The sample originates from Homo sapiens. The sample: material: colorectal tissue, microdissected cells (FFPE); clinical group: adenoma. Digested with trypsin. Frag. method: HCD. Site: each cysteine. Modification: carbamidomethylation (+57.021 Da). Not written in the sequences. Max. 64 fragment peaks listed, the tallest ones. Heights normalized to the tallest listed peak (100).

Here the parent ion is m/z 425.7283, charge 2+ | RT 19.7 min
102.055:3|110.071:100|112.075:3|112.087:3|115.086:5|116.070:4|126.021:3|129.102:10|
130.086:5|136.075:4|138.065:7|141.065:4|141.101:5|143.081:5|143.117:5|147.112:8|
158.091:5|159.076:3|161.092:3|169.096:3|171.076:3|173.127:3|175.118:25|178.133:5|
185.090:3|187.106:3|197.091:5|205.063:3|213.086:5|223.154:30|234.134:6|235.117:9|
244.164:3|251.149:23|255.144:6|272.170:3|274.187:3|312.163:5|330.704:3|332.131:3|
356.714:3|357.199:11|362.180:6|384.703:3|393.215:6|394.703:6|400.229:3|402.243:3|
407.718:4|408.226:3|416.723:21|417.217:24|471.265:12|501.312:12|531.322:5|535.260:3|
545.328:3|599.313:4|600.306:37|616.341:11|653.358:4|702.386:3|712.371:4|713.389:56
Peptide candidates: {"HLEAAGPR": "high"}
Elemental formula: C36H59N13O11
Mass error: -4.3 ppm
Matched intensity: 66%
Protein: Transmembrane channel-like protein 6 (TMC6, Q7Z403)
Protein positions: 700-707
Organism: Homo sapiens
Precursor neutral mass: 849.442 Da
Peak identities: immonium E (102.055), immonium H (110.071), immonium R-NH3 (112.087), internal-AA-CO (115.086), internal-AA (143.081), y1-NH3 (158.091), y1 (175.118), a2 (223.154), b2 (251.149), y2-NH3 (255.144), y2 (272.170), y3-NH3 (312.163), y7 2+ (357.199), b3-H2O (362.180), y4 (400.229), prec-H2O 2+ (416.723), prec-NH3 2+ (417.217), y5 (471.265), y6 (600.306), y7 (713.389)